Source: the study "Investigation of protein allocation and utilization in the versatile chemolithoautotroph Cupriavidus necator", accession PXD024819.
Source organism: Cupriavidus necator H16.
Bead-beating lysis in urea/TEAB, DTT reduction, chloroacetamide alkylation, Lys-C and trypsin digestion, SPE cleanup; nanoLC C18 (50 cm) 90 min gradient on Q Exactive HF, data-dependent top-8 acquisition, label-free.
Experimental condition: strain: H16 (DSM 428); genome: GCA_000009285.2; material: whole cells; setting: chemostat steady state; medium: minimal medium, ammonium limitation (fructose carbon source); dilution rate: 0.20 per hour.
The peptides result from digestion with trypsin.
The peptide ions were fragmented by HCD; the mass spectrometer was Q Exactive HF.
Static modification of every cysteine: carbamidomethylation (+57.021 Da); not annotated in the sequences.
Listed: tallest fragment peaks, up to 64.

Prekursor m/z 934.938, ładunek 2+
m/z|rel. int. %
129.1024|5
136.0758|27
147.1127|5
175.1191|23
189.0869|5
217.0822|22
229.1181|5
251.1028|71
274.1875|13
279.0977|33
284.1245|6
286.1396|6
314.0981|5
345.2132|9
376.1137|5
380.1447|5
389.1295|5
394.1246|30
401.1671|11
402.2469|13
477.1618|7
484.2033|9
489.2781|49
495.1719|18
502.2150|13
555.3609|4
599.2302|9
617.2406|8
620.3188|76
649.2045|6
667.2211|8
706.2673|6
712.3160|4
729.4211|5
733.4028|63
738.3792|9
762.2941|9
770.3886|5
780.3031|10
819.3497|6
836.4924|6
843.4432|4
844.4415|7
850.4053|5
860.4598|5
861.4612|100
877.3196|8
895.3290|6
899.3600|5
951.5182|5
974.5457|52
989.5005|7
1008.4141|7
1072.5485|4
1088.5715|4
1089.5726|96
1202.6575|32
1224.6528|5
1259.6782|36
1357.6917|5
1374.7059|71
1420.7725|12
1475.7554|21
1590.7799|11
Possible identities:
  DYDTN(+0.98)GLDIQIMSQVR: 99%
Mods: deamidation on N5
Elemental formula: C78H125N21O30S
Calculated mass: 1867.8622 Da
Bonds covered: 14 of 15
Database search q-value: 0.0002
From protein: Isocitrate dehydrogenase [NADP] (icd2, Q0JZW1)
Taxon: Cupriavidus necator
Observed mass: 1867.861 Da
Matched peaks:
175.1191: y1 +R
274.1875: y2 +V
402.2469: y3 +Q
489.2781: y4 +S
620.3188: y5 +M
733.4028: y6 +I
861.4612: y7 +Q
974.5457: y8 +I
1089.5726: y9 +D
1202.6575: y10 +L
1259.6782: y11 +G
1374.7059: y12 +N(+0.98)
1475.7554: y13 +T
738.3792: y13++
1590.7799: y14 +D
279.0977: b2 +DY
394.1246: b3 +D
495.1719: b4 +T
667.2211: b6 +N(+0.98)G
780.3031: b7 +L
895.3290: b8 +D
1008.4141: b9 +I
843.4432: y7-H2O
844.4415: y7-NH3
1072.5485: y9-NH3
376.1137: b3-H2O
477.1618: b4-H2O
649.2045: b6-H2O
762.2941: b7-H2O
877.3196: b8-H2O
251.1028: a2
189.0869: internal DT-CO
217.0822: internal DT
229.1181: internal LD
286.1396: internal N(+0.98)GL
380.1447: internal YDT
389.1295: internal DTN(+0.98)G
401.1671: internal N(+0.98)GLD
136.0758: immonium Y